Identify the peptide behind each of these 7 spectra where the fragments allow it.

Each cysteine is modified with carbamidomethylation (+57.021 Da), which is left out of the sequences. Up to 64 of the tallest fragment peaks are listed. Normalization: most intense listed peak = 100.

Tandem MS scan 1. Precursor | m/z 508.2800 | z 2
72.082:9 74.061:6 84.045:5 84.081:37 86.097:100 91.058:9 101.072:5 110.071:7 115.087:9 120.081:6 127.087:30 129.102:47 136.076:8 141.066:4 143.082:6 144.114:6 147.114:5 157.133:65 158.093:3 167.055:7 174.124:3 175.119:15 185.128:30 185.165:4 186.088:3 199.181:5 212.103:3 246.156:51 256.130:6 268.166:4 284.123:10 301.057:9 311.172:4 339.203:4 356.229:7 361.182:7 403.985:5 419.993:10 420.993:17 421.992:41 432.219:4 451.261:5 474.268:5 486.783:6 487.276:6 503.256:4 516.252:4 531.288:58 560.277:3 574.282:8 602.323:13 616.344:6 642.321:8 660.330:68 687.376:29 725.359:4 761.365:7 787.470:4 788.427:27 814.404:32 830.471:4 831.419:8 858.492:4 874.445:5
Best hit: ALK[+43.0058]EGIDAR
Confidence: good, 90%
Chemical formula: C42H74N14O15
Mass error: -0.4 ppm
Backbone bonds with an ion: 7 of 8
Ion assignments:
y(1) 175.119
y(2) 246.156
y(3) 361.182
y(4) 474.268
y(5) 531.288
y(6) 660.330
b(2) 185.128
b(3) 356.229
y(1)-NH3 158.093
y(6)-H2O 642.321
y(7)-NH3 814.404
b(3)-NH3 339.203
a(2) 157.133
E-H2O immonium 84.045
L/I immonium 86.097

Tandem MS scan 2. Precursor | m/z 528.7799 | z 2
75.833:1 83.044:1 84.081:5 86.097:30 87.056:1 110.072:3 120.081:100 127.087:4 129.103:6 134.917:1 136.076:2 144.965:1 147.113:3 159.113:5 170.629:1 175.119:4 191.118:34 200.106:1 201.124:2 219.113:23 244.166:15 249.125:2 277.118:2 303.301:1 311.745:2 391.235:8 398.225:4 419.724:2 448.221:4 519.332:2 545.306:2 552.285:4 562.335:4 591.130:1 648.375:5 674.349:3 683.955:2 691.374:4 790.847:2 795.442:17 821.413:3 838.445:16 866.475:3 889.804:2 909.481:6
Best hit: FAFEK[+43.0058]FPK
Confidence: good, 90%
Chemical formula: C53H73N11O12
Mass error: +1.2 ppm
Backbone bonds with an ion: 7 of 7
Species: Pseudomonas aeruginosa
Ion assignments:
y(1) 147.113
y(2) 244.166
y(3) 391.235
y(4) 562.335
y(5) 691.374
y(6) 838.445
y(6)^2 419.724
y(7) 909.481
b(2) 219.113
y(1)-H2O 129.103
y(4)-NH3 545.306
y(5)-NH3 674.349
y(6)-NH3 821.413
a(2) 191.118
FE-CO internal 249.125
FE internal 277.118
FEK[+43.0058] internal 448.221
K-NH3 immonium 84.081
F immonium 120.081

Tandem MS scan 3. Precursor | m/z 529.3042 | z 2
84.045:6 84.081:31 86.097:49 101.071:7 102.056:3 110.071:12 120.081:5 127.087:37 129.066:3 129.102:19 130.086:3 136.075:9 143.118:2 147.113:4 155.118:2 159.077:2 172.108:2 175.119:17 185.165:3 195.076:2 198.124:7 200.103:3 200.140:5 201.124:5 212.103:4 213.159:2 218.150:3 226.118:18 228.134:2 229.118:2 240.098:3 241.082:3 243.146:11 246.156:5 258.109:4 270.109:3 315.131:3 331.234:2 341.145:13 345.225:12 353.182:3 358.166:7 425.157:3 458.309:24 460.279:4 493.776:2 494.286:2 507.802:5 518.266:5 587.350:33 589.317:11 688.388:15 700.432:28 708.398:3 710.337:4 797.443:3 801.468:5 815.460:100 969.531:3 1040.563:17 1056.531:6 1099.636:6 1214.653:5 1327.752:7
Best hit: AK[+43.0058]DLEIVAR
Confidence: good, 90%
Chemical formula: C45H80N14O15
Mass error: +1.0 ppm
Backbone bonds with an ion: 7 of 8
Ion assignments:
y(1) 175.119
y(2) 246.156
y(3) 345.225
y(4) 458.309
y(5) 587.350
y(6) 700.432
y(7) 815.460
b(2) 243.146
y(7)-H2O 797.443
y(8)-NH3 969.531
b(2)-NH3 226.118
b(3)-NH3 341.145
IV-CO internal 185.165
DL-CO internal 201.124
IV internal 213.159
DL internal 229.118
E-H2O immonium 84.045
L/I immonium 86.097
E immonium 102.056

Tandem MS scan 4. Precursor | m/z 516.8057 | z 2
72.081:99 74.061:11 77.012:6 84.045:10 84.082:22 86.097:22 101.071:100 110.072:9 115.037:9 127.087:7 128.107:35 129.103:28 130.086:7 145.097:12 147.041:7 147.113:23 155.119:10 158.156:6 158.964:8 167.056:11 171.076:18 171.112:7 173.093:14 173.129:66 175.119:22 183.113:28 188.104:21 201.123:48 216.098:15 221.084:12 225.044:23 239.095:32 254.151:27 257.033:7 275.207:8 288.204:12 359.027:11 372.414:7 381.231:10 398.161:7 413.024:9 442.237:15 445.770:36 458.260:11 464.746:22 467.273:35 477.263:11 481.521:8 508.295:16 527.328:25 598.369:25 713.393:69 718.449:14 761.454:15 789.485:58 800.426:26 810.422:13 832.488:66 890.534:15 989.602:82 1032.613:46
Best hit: VTASEVK[+43.0058]KK
Confidence: good, 85%
Chemical formula: C44H81N13O15
Mass error: -0.6 ppm
Backbone bonds with an ion: 5 of 8
Species: Pseudomonas aeruginosa
Ion assignments:
y(1) 147.113
y(2) 275.207
y(6) 761.454
y(6)^2 381.231
y(7) 832.488
y(8)^2 467.273
b(2) 201.123
y(1)-H2O 129.103
y(1)-NH3 130.086
b(2)-H2O 183.113
b(3)-H2O 254.151
a(2) 173.129
p-NH3^2 508.295
p 1032.613
V immonium 72.081
T immonium 74.061
E-H2O immonium 84.045
K-NH3 immonium 84.082

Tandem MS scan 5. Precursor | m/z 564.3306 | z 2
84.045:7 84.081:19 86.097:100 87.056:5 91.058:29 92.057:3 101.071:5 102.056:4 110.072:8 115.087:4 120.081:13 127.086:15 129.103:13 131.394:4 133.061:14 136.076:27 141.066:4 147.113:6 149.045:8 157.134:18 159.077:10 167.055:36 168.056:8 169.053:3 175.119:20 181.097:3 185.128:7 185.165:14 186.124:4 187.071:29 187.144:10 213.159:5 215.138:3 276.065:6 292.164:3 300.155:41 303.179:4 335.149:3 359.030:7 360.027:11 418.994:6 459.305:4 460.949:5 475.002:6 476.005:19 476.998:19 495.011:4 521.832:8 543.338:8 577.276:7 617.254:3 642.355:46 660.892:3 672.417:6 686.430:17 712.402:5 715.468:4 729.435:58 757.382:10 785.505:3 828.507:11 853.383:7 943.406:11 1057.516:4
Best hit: GELVGNVK[+43.0058]LR
Confidence: good, 90%
Chemical formula: C48H86N16O15
Mass error: +0.7 ppm
Backbone bonds with an ion: 6 of 9
Species: Pseudomonas aeruginosa
Ion assignments:
y(1) 175.119
y(3) 459.305
y(5) 672.417
y(6) 729.435
y(7) 828.507
b(2) 187.071
b(3) 300.155
a(2) 159.077
E-H2O immonium 84.045
L/I immonium 86.097
N immonium 87.056
E immonium 102.056

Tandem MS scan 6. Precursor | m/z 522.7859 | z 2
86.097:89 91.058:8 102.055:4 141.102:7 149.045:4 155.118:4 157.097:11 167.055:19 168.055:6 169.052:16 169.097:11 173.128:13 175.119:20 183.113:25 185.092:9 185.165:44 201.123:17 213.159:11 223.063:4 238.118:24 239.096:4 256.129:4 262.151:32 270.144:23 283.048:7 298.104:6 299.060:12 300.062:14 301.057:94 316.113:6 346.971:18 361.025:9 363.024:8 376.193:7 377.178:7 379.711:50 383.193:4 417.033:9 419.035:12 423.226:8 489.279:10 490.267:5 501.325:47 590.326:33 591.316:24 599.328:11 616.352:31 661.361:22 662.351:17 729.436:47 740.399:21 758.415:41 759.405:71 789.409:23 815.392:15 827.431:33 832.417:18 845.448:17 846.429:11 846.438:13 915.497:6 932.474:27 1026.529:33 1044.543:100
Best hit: none found

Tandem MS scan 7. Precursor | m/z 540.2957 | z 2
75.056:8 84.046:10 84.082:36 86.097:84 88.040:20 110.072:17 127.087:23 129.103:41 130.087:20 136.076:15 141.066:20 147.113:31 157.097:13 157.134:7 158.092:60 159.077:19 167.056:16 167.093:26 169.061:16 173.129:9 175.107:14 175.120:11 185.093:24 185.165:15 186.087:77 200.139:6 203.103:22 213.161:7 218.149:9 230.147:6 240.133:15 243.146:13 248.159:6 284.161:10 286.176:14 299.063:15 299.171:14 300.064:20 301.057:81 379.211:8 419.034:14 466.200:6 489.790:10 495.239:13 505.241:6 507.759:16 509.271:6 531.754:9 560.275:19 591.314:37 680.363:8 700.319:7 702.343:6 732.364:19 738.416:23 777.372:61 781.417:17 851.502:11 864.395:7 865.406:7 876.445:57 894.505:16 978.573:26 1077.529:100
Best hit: NALTK[+43.0058]QYAK
Confidence: good, 90%
Chemical formula: C47H78N14O15
Mass error: -0.2 ppm
Backbone bonds with an ion: 5 of 8
Species: Pseudomonas aeruginosa
Ion assignments:
y(1) 147.113
y(2) 218.149
y(4) 509.271
y(6) 781.417
y(7) 894.505
b(2) 186.087
b(3) 299.171
y(1)-H2O 129.103
y(1)-NH3 130.087
y(2)-H2O 200.139
b(2)-NH3 169.061
a(2) 158.092
ALT internal 286.176
Q-NH3 immonium 84.046
K-NH3 immonium 84.082
L/I immonium 86.097
Y immonium 136.076

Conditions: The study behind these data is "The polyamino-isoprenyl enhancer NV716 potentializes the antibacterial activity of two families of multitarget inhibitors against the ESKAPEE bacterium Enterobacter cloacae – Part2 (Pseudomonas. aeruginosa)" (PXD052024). The sample analysed here came from Pseudomonas aeruginosa BWHPSA046. Digested with trypsin. The mass spectrometer was Q Exactive Plus. The software merged each recognised isotope cluster into one peak at charge 1.